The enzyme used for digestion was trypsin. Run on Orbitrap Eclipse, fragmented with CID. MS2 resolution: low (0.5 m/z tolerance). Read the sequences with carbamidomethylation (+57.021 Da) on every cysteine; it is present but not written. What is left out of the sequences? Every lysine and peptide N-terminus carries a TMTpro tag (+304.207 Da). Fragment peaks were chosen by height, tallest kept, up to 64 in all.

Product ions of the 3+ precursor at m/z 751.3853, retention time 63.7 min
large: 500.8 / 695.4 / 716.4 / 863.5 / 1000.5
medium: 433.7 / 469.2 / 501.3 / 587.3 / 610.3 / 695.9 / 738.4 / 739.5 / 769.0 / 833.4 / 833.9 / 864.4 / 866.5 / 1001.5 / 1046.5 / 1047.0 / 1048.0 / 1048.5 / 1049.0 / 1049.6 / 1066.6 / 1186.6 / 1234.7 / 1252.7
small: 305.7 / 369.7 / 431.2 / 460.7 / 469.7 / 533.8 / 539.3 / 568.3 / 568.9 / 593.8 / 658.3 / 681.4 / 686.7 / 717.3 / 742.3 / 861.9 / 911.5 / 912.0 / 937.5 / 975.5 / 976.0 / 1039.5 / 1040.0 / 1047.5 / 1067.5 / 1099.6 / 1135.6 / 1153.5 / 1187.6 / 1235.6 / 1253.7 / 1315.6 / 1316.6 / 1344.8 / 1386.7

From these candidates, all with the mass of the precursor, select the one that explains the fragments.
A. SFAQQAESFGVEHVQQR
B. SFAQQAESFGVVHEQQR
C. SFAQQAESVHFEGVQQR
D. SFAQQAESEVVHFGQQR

The answer is C. b and y ions matched: 18 for A, 17 for B, 27 for C and 17 for D.

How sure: almost certain, 99%
Annotation: y3 = 431.2, b6++ = 469.2, y8++ = 500.8, b2 = 539.3, b8-H2O++ = 568.3, y5 = 587.3, y10++ = 593.8, b3 = 610.3, y11++ = 658.3, b10++ = 695.4, y6 = 716.4, y6 isotope = 717.3, b4 = 738.4, b11++ = 769.0, b12++ = 833.4, b13++ = 861.9, y7 = 863.5, y7 isotope = 864.4, b5 = 866.5, b14++ = 911.5, b6 = 937.5, b15++ = 975.5, y8 = 1000.5, y8 isotope = 1001.5, b16++ = 1039.5, b7-H2O = 1048.5, b7-NH3 = 1049.6, b7 = 1066.6, b7 isotope = 1067.5, y9 = 1099.6, b8-H2O = 1135.6, b8 = 1153.5, y10 = 1186.6, y10 isotope = 1187.6, b9-H2O = 1234.7, b9-H2O isotope = 1235.6, b9 = 1252.7, b9 isotope = 1253.7, y11 = 1315.6, y11 isotope = 1316.6, y12 = 1386.7